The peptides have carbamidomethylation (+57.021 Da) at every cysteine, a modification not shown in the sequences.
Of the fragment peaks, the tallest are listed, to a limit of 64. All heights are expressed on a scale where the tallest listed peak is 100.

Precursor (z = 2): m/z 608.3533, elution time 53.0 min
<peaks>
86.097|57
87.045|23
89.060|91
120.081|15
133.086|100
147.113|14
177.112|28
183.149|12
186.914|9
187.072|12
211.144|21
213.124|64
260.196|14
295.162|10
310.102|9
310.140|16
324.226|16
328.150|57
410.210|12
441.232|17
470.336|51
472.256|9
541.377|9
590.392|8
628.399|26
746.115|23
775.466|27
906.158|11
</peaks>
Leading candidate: [+27.9949]-LADLFSAPLLK (confidence 90%)
Modified residues: formylation on the N-terminus
Formula: C58H94N12O16
Theoretical neutral mass: 1214.6911 Da
Mass error: +0.8 ppm
Matched intensity: 56%
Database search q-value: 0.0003
Order not fixed by the main ion series: L1-A2, P8-L9
Interpreted peaks:
147.113 → y1+
260.196 → y2+
470.336 → y4+
541.377 → y5+
628.399 → y6+
775.466 → y7+
213.124 → b2+
328.150 → b3+
441.232 → b4+
310.140 → b3-H2O+
183.149 → internal-PL-CO
187.072 → internal-AD
211.144 → internal-PL
324.226 → internal-PLL
86.097 → L/I immonium
120.081 → F immonium

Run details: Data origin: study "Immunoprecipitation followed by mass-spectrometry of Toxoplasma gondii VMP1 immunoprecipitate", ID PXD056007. The analysed material came from Toxoplasma gondii RH. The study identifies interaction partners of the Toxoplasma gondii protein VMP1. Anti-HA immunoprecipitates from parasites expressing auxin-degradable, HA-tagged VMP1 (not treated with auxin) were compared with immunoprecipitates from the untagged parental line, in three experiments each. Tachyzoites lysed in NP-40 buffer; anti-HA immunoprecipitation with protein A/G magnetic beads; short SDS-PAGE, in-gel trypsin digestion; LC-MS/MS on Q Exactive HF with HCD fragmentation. Sample conditions: strain: RH TIR1; material: tachyzoites grown in human foreskin fibroblasts; genotype: VMP1 auxin-inducible degron, HA-tagged; treatment: no auxin (IAA); time: 48 h post-infection; extract: anti-HA immunoprecipitate. Peptides were generated by digestion with trypsin. Fragmentation was carried out by HCD, with Q Exactive HF as the instrument.